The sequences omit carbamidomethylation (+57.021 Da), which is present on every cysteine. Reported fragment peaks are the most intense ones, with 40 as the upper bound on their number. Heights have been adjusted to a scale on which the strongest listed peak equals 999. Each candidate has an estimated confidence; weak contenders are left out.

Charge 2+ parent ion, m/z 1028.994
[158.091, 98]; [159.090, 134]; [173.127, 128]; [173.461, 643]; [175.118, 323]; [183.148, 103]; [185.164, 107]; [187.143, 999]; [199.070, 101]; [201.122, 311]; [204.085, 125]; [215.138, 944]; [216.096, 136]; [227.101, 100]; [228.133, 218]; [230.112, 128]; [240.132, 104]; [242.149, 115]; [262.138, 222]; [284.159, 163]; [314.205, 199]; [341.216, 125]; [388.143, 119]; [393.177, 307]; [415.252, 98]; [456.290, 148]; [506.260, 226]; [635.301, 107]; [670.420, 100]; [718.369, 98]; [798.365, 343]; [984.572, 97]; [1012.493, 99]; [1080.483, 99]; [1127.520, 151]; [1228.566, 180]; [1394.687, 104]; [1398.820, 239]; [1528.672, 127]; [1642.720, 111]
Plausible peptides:
1) TIVTNGDQTDTIYELMDK 99%
Formula: C87H141N21O34S
Backbone bonds with an ion: 12 of 17
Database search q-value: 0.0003
Residues the ladder does not order: T1-I2, G6-Q8, T11-I12, D17-K18
Assignments: y2 (262.138); y3 (393.177); y4 (506.260); y5 (635.301); y6 (798.365); y8 (1012.493); y9 (1127.520); y10 (1228.566); y13 (1528.672); y14 (1642.720); b2 (215.138); b3 (314.205); b4 (415.252); a2 (187.143); VT-CO internal (173.127); VT internal (201.122); TN internal (216.096); QT internal (230.112); TNGD internal (388.143)

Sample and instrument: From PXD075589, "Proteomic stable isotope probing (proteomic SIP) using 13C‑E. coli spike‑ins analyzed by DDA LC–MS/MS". Conditions of this sample: organism: mouse gut microbiome with Escherichia coli spike-in; material: feces peptides spiked with E. coli peptides; treatment: 13C-labeled E. coli peptide spike-in; dose: 50 atom% 13C. Digested with trypsin. Acquisition: HCD on Orbitrap Fusion.